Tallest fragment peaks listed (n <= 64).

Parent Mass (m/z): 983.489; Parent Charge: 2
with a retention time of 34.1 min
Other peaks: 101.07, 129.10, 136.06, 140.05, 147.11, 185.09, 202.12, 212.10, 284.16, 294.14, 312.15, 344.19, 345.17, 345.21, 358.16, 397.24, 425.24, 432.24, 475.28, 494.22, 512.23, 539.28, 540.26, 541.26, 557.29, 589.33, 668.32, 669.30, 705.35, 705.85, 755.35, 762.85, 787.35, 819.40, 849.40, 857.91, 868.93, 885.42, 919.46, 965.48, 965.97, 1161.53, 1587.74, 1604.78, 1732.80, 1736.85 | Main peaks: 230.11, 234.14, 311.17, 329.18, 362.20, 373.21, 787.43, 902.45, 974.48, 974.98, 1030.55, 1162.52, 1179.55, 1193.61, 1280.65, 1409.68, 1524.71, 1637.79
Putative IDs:
#1 QTVLDESYKDPTNLQSK (very high)
Modified residues: none | Elemental formula: C84H136N22O32 | Calculated mass: 1964.9691 Da | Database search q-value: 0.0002 | From protein: Spectrin alpha chain, non-erythrocytic 1-like (LOC116308157, A0A6P8J9G7) | Observed mass: 1964.963 Da | Cleavage: one end was not made by the enzyme
What each peak is: 101.07 (a1), 129.10 (y1-18), 147.11 (y1), 202.12 (a2), 212.10 (b2-18), 230.11 (b2), 234.14 (y2), 311.17 (b3-18), 312.15 (b3-17), 329.18 (b3), 344.19 (y3-18), 345.17 (y3-17), 358.16 (int(LDE)), 362.20 (y3), 425.24 (b4-17), 475.28 (y4), 494.22 (int(SYKD)), 539.28 (b5-18), 540.26 (b5-17), 557.29 (b5), 589.33 (y5), 668.32 (b6-18), 669.30 (b6-17), 705.35 (y12^2), 705.85 (y12^2 iso1), 755.35 (b7-18), 762.85 (y13^2), 787.43 (y7), 819.40 (y14^2), 857.91 (b15-18^2), 868.93 (y15^2), 885.42 (y8-17), 902.45 (y8), 919.46 (y16^2), 974.48 (prec-18^2), 974.98 (prec-17^2), 1030.55 (y9), 1161.53 (b10-18), 1162.52 (b10-17), 1179.55 (b10), 1193.61 (y10), 1280.65 (y11), 1409.68 (y12), 1524.71 (y13), 1587.74 (b14-17), 1604.78 (b14), 1637.79 (y14), 1736.85 (y15)

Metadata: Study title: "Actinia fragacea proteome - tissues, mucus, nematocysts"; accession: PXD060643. The origin of the sample is Actinia fragacea. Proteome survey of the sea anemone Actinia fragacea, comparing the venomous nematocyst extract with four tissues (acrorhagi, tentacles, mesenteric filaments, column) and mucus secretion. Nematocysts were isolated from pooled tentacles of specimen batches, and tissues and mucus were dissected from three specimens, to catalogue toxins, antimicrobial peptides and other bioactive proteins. Conditions of this sample: extract: SDT buffer protein extract, trypsin digest. Proteolysis: trypsin. Instrument = Q Exactive HF.